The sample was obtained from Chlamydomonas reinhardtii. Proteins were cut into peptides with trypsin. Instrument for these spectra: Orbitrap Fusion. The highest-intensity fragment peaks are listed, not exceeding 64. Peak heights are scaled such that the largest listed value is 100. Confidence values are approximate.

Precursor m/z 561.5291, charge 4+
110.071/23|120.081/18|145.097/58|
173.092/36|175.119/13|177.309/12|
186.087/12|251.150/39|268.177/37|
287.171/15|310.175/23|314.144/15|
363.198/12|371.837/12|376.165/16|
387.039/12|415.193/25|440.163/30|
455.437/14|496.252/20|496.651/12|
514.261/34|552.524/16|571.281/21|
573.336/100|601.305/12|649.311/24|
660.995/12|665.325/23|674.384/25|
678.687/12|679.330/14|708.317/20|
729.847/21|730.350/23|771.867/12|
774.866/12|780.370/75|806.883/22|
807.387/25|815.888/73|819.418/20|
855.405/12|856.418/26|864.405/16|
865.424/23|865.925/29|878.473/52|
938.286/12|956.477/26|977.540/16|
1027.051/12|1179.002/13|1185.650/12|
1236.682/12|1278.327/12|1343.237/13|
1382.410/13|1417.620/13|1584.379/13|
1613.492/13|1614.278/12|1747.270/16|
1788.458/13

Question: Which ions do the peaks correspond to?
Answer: 310.175: y2 +YK, 649.311: y5 +MAH, 819.418: y7 +AV, 956.477: y8 +H, 665.325: y11++ +EML, 729.847: y12++ +E, 780.370: y13++ +T, 815.888: y14++ +A, 865.424: y15++ +V, 173.092: b2 +TA, 415.193: b5 +GQG, 514.261: b6 +V, 806.883: y14-H2O++, 856.418: y15-H2O++, 496.252: b6-H2O, 145.097: a2, 186.087: internal GQ, 251.150: internal LH, 314.144: internal AGQG, 110.071: immonium H, 730.350: y12++ iso1, 807.387: y14-H2O++ iso1, 865.925: y15++ iso1

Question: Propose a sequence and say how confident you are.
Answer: TAGQGVVATEEMLHAVMAHYK
ID confidence: 99%
Other possibilities: none found

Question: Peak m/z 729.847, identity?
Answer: m/z 729.847 = y12++; the last 12 residues (EEMLHAVMAHYK), charge 2+.

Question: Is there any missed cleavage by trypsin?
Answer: Count: 0.

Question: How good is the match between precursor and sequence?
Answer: The theoretical m/z is 561.5291, which gives an error of -0.1 ppm.